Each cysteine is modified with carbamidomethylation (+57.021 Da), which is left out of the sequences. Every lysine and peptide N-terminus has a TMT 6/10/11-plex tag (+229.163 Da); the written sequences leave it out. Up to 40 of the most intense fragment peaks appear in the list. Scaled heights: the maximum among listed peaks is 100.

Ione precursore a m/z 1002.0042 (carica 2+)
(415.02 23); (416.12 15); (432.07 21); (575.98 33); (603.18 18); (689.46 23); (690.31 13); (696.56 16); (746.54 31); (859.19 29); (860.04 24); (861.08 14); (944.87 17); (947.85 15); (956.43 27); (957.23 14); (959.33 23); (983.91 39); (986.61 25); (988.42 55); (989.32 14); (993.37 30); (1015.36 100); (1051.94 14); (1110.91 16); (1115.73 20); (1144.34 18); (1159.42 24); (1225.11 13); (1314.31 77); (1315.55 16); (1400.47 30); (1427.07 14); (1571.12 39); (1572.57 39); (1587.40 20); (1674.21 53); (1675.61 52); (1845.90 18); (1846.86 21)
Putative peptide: VSCLGLEGNLQGNPCR, almost certain
Modifications: only the fixed ones; Bond coverage: 9 of 15; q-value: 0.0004; Species: Mus musculus
Annotated peaks:
- y3-NH3, 415.02
- y3, 432.07
- b3, 575.98
- y5, 603.18
- b4, 689.46
- b4 13C, 690.31
- b5, 746.54
- b6, 859.19
- b7, 988.42
- b7 13C, 989.32
- y9, 1015.36
- y10, 1144.34
- b9, 1159.42
- y12, 1314.31
- b11, 1400.47
- y14, 1587.40

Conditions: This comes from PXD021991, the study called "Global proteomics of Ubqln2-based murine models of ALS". Species in the dataset: Homo sapiens and Mus musculus. Recorded for this sample: material: hippocampus; tmt channels: Ubqln2 knockout and wild type littermates mixed; method: TMT10-plex SPS-MS3, Orbitrap Fusion; fraction: 9. The proteins underwent trypsin digestion. Fragmented using CID. Fragment masses are of low resolution, good to about 0.5 m/z.